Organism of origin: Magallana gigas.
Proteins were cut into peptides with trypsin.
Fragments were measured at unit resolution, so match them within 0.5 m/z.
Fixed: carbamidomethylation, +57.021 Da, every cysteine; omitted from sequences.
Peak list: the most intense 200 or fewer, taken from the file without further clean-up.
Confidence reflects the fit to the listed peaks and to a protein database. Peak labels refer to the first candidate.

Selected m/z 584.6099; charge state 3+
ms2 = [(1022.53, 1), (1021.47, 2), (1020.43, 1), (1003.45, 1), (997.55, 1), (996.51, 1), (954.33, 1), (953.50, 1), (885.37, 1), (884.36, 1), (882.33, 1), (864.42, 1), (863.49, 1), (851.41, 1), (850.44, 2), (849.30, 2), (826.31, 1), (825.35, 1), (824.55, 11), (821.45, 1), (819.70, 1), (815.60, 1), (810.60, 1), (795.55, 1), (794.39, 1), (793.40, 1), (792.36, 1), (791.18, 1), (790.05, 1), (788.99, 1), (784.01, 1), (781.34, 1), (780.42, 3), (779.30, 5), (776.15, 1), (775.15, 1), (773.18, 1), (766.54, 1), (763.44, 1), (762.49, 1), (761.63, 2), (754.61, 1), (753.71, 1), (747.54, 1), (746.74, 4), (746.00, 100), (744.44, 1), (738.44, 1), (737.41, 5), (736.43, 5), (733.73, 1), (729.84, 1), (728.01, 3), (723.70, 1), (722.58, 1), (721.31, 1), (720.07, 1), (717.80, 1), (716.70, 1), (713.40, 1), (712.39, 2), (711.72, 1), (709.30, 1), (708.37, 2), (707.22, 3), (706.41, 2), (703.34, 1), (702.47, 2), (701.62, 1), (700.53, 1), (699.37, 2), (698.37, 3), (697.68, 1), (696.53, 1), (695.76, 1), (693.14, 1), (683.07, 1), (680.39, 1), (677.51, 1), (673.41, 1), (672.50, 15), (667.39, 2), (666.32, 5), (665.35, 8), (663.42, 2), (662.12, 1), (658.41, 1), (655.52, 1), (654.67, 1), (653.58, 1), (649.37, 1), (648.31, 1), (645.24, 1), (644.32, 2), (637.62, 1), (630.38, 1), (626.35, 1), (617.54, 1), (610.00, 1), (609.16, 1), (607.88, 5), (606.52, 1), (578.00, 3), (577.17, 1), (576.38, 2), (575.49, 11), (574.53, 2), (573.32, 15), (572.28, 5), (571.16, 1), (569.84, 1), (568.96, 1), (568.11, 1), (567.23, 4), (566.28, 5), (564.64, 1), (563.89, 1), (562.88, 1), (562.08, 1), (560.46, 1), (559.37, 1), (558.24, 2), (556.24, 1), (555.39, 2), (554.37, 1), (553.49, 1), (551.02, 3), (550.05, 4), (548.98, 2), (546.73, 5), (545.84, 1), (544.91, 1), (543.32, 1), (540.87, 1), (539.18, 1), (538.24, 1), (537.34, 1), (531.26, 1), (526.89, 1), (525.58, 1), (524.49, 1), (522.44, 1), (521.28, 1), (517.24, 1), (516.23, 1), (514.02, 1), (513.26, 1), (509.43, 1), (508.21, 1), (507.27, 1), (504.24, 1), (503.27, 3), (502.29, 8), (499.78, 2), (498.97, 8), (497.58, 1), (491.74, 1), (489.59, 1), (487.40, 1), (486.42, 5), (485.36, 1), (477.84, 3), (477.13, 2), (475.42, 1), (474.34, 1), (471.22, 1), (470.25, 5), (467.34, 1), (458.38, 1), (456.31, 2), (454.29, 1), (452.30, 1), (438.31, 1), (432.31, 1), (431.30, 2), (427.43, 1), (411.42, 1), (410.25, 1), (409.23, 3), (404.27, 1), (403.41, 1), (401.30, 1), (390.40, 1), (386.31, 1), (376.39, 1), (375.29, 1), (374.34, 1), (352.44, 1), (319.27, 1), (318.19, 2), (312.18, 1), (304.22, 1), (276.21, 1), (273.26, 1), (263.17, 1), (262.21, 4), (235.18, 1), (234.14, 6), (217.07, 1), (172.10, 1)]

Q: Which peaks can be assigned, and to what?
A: 502.29 -> y8++ | 607.88 -> y10++ +NP | 672.50 -> y11++ +E | 746.00 -> y12++ +F | 262.21 -> b2 +NF | 234.14 -> a2

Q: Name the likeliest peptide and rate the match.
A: NFFENPTTVQFDHR (prob. 99%)

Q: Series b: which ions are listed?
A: b2.